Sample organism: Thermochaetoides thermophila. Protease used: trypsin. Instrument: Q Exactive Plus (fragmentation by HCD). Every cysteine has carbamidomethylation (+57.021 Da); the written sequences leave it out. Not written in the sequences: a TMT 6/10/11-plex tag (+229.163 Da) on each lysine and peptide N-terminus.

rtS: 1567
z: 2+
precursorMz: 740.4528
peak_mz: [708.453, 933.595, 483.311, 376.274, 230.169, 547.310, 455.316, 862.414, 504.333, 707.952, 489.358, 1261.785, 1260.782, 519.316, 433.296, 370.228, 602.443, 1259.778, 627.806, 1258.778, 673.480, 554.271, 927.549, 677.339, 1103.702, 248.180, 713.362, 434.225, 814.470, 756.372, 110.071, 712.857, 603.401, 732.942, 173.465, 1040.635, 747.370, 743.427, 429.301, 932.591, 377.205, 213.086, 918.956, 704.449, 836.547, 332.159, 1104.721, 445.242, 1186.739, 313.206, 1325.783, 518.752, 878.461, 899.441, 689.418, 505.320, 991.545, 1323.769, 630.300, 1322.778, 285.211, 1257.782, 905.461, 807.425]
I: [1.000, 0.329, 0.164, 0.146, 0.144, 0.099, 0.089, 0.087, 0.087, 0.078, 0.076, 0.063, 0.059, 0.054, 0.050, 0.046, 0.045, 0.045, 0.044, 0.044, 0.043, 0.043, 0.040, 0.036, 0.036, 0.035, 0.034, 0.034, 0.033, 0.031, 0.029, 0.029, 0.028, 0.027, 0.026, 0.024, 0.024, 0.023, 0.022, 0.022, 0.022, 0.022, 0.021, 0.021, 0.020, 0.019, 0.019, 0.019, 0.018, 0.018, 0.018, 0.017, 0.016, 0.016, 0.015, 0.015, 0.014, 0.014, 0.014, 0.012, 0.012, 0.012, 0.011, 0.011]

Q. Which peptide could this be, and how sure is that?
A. M(ox)GIPYAIIK (99%)

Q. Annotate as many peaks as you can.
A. 376.274 is y(1), 489.358 is y(2), 602.443 is y(3), 673.480 is y(4), 836.547 is y(5), 933.595 is y(6), 1103.702 is y(8), 377.205 is b(1), 434.225 is b(2), 547.310 is b(3), 807.425 is b(5), 878.461 is b(6), 991.545 is b(7), 370.228 is b(2)-CH4SO, 483.311 is b(3)-CH4SO, 743.427 is b(5)-CH4SO, 927.549 is b(7)-CH4SO, 1040.635 is b(8)-CH4SO, 519.316 is a(3), 708.453 is precursor-CH4SO^2, 332.159 is PYA internal, 445.242 is IPYA internal, 230.169 is intact tag

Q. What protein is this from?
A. 60S ribosomal protein L8 (CTHT_0042550, G0SAJ9, Chaetomium thermophilum), residues 176 to 184.